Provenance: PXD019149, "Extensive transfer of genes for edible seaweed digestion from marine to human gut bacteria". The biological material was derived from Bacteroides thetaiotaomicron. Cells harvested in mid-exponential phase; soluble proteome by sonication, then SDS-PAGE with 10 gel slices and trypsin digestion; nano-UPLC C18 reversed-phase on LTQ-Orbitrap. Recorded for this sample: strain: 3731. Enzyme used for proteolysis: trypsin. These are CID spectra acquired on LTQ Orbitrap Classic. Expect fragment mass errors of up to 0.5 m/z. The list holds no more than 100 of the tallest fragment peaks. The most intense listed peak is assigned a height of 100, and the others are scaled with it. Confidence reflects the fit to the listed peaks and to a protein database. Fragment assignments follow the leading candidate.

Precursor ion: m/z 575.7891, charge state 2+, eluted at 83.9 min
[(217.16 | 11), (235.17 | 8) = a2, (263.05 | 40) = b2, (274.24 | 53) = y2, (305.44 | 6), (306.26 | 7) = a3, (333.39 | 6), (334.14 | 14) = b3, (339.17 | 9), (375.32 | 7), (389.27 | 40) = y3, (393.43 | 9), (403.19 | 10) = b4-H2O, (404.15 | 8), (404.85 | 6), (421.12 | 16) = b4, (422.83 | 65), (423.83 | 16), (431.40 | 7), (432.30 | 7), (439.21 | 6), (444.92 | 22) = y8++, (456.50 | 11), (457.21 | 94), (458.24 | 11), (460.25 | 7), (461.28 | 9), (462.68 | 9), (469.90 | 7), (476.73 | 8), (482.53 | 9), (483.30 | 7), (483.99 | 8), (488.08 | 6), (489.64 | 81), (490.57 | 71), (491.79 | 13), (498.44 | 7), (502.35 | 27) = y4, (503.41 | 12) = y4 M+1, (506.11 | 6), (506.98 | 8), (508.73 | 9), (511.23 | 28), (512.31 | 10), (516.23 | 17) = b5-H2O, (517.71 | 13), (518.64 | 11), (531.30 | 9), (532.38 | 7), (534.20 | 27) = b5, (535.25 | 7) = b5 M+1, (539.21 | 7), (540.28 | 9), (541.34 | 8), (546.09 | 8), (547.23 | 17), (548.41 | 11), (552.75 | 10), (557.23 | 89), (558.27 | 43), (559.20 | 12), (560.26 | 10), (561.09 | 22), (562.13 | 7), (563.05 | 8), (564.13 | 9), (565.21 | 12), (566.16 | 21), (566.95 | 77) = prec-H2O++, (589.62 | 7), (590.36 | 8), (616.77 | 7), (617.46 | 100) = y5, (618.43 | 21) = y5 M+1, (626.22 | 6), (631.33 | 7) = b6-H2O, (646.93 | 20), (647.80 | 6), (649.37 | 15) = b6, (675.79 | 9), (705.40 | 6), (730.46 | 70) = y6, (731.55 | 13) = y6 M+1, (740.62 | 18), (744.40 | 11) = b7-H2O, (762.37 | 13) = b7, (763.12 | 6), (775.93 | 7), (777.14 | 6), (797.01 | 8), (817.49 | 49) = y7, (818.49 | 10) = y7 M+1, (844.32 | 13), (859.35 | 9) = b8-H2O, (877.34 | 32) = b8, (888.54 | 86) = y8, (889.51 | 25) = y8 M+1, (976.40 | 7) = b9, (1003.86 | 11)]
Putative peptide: FDASLDIDVR
ID confidence: very strong
Chemical formula: C50H79N13O18
Precursor error: -2.6 ppm
Bonds covered: 8 of 9
Protein: Large ribosomal subunit protein uL1 (rplA, Q8A466)